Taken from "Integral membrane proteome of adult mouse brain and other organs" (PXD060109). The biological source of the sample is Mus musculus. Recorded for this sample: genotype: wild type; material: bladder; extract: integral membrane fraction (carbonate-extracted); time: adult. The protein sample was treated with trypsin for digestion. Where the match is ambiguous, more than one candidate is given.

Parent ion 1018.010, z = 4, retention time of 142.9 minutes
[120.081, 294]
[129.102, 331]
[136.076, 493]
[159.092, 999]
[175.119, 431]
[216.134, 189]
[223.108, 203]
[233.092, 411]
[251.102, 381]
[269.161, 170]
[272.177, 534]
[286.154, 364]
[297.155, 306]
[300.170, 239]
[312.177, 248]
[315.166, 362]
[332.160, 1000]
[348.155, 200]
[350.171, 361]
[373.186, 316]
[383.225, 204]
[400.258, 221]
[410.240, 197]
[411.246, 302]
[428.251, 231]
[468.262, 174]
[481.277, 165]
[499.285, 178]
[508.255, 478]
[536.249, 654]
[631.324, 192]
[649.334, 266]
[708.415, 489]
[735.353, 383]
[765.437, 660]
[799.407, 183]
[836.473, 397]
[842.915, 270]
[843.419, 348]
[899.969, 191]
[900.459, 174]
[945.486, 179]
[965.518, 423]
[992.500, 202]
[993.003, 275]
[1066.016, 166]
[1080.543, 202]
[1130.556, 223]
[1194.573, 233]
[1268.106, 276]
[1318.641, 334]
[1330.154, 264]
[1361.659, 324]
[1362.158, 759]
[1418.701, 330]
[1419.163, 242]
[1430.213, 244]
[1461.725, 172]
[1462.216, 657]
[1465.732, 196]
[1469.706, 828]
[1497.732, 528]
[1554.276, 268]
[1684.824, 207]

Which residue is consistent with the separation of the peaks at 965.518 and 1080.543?
They sit 115.025 apart, and that matches aspartate (D) (residue mass 115.027).

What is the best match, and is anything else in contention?
1) YSVWIGGSILASLSTFQQM(+15.99)WISKPEYDEAGPSIVHR (prob. 0.99)

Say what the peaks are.
120.081 -> imm. F, 136.076 -> imm. Y, 159.092 -> imm. W, 175.119 -> y1, 216.134 -> int(SK), 223.108 -> a2, 233.092 -> b2-H2O, 251.102 -> b2, 272.177 -> int(WI-CO), 286.154 -> int(VW), 300.170 -> int(WI), 312.177 -> y2, 315.166 -> int(IGGS), 332.160 -> b3-H2O, 350.171 -> b3, 373.186 -> int(SVW), 383.225 -> y7 2+, 411.246 -> y3, 508.255 -> a4, 536.249 -> b4, 631.324 -> b5-H2O, 649.334 -> b5, 708.415 -> y6, 735.353 -> y13 2+, 765.437 -> y7, 799.407 -> y14 2+, 836.473 -> y8, 842.915 -> y15 2+, 843.419 -> y15 2+ iso1, 945.486 -> b9-H2O, 965.518 -> y9, 992.500 -> y17 2+, 993.003 -> y17 2+ iso1, 1066.016 -> y18 2+, 1080.543 -> y10, 1361.659 -> y23 2+, 1362.158 -> y23 2+ iso1, 1469.706 -> y13, 1684.824 -> y15

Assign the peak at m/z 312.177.
The peak at m/z 312.177 comes from y2, that is, the last 2 residues (HR), charge 1+.

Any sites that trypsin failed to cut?
No missed cleavages.

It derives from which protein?
Actin, gamma-enteric smooth muscle (Actg2, P63268), residues 338 to 373.

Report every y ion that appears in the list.
y1, y2, y3, y6, y7, y8, y9, y10, y13, y14, y15, y17, y18 and y23.